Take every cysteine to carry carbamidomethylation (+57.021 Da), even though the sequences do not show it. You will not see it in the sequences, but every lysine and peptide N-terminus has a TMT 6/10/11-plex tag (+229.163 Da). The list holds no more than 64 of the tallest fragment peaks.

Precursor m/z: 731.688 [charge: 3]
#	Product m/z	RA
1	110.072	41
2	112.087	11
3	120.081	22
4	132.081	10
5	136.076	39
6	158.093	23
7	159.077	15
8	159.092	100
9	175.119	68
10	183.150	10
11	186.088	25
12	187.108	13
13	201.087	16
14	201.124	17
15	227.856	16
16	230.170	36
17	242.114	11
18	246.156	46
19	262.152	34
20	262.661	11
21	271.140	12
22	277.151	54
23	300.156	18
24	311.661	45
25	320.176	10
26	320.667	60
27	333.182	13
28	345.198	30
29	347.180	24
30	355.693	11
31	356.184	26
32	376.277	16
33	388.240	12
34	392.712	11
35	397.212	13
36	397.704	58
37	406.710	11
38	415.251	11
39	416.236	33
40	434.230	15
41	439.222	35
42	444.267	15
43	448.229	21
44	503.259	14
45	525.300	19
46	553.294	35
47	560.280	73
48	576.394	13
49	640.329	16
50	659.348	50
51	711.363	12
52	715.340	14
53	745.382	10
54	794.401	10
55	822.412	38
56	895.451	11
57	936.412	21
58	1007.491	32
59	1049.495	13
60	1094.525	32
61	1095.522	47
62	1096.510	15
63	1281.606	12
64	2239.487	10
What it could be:
* N(deam)AHSATTWSGQYVGGAEAR (firm)
Mods: deamidation on N1 | Formula: C91[13C]4H142N27[15N]O32 | Theoretical neutral mass: 2192.0449 Da | Share of listed intensity explained: 70% | Protein: Streptavidin (P22629) | Residues: 109-127 | Taxon: Streptomyces avidinii | Neutral mass: 2192.042 Da | Order not shown by the fragments: T7-W8, G10-Q11, G15-E17
Peak assignments: 159.092 [immonium W]; 560.280 [y6]; 175.119 [y1]; 320.667 [b4^2]; 397.704 [b6-H2O^2]; 277.151 [b3^2]; 659.348 [y7]; 246.156 [y2]; 311.661 [b4-H2O^2]; 110.072 [immonium H]; 136.076 [immonium Y]; 822.412 [y8]; 230.170 [whole tag]; 553.294 [b3]; 416.236 [b2]; 1007.491 [y10]; 1094.525 [y11]; 345.198 [b1]; 356.184 [b5^2]; 186.088 [GQ internal]; 347.180 [b5-H2O^2]; 158.093 [y1-NH3]; 448.229 [b7-H2O^2]; 525.300 [a3]; 201.087 [AE internal]; 640.329 [b4]; 159.077 [SA internal]; 503.259 [y5]; 711.363 [b5]; 388.240 [a2]; 112.087 [immonium R-NH3]; 406.710 [b6^2]; 895.451 [b7-H2O]; 794.401 [b6-H2O]

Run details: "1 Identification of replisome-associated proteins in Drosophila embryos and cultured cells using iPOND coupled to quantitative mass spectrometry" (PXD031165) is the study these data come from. Species sampled: Drosophila melanogaster. Conditions of this sample: extract: iPOND streptavidin pull-down of EdU-labelled nascent chromatin; multiplexed conditions: EdU pulse and thymidine chase replicates. Proteins were proteolysed with trypsin. Method used for fragmentation: HCD.